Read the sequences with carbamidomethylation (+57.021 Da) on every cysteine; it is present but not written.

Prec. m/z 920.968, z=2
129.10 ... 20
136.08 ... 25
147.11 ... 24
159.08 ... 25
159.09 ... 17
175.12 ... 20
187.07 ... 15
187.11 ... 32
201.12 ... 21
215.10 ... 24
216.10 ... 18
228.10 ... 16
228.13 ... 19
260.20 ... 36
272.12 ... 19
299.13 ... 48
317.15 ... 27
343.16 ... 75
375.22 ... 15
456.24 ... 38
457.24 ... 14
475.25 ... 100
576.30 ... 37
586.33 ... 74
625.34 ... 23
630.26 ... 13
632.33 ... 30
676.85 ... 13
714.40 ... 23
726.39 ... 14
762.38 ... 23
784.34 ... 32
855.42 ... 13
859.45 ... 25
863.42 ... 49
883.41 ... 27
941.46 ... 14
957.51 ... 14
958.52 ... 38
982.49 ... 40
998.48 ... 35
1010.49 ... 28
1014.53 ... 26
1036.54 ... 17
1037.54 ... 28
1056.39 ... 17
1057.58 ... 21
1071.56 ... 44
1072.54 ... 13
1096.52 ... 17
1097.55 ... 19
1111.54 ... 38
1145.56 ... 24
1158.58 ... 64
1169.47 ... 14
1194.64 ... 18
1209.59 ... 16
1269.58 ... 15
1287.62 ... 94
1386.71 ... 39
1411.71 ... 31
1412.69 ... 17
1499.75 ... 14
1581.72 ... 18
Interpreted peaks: 147.11 y1, 260.20 y2, 375.22 y3, 632.33 y6, 859.45 y8, 958.52 y9, 1057.58 y10, 1194.64 y11, 1411.71 y13, 159.08 b2, 317.15 b4, 784.34 b8, 883.41 b9, 982.49 b10, 1096.52 b11, 1209.59 b12, 1581.72 b16, 129.10 y1-H2O, 228.10 b3-H2O, 299.13 b4-H2O
First choice: SASAIGCHVVNIGAEDLK
Probability correct: 0.99
Alternatives: none found
Monoisotopic mass: 1839.9149 Da | Matched intensity: 29% | Protein: Plastin-2 (LCP1, P13796) | Specificity: one end was not made by the enzyme

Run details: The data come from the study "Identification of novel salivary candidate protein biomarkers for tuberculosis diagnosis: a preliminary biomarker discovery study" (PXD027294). The sample was taken from Homo sapiens. Sample details: material: saliva. Cleavage enzyme: trypsin. Run on Q Exactive, fragmented with HCD.